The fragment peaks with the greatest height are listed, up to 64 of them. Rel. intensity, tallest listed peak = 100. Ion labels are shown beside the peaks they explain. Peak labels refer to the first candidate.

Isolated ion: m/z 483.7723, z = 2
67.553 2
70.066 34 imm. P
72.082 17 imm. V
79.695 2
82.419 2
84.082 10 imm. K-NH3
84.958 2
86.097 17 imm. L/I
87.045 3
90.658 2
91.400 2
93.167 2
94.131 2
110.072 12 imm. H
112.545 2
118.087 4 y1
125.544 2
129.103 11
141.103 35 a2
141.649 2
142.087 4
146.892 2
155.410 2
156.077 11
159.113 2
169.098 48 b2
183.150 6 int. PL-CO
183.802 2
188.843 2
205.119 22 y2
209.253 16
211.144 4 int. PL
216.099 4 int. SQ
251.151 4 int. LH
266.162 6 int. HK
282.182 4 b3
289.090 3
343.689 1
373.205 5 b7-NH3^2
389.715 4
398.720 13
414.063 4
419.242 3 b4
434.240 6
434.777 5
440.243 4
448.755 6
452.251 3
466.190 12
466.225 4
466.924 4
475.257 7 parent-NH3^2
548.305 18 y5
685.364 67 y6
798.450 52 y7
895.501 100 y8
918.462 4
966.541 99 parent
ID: APLHKSQSV
Confidence: 99%
Mods: none
Calculated monoisotopic mass: 965.5294 Da
Matched intensity: 79%
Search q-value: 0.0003
Species: Homo sapiens

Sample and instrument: Sampled organism(s): Homo sapiens. Sample conditions: material: lung tumor tissue; clinical group: non-small cell lung carcinoma; extract: MHC class I immunoprecipitation (W6/32), eluted peptides. The analysis was done without digesting the sample with a protease. Analysis was carried out on orbitrap.